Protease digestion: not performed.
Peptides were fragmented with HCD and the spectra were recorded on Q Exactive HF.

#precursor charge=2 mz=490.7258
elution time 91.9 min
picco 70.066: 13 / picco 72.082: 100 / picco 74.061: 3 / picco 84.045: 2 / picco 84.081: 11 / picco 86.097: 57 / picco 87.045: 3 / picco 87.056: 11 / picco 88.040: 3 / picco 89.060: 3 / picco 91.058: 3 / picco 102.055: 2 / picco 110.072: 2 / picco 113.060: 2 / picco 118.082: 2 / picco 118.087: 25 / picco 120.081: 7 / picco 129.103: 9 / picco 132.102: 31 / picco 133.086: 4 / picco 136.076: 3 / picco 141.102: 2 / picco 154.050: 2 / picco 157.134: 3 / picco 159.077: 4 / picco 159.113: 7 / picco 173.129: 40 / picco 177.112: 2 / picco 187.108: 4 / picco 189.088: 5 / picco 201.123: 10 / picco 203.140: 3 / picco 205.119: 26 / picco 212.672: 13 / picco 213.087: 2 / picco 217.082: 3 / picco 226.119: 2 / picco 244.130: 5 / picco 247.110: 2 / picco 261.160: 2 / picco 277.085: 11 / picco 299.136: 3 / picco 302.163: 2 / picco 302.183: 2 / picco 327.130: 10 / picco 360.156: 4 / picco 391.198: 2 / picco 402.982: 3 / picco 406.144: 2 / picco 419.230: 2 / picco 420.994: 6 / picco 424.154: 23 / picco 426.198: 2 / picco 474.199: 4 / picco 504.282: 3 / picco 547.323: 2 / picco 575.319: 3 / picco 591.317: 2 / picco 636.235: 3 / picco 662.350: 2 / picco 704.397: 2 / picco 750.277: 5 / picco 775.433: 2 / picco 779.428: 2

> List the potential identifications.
{"M(+15.99)EFPDNVL": "highly likely"}

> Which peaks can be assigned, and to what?
imm V	72.08
imm L/I	86.10
y1+	132.10
b3+	424.15
imm P	70.07
imm N	87.06
b2+	277.09
internal PDN	327.13
imm F	120.08
b6+	750.28
internal FPDN	474.20
b3-CH4SO+	360.16
b5+	636.24
imm D	88.04
imm E	102.06
b2-CH4SO+	213.09
internal PDNV	426.20
b3-H2O+	406.14
imm E-H2O	84.05

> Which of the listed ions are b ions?
b2, b3, b5 and b6.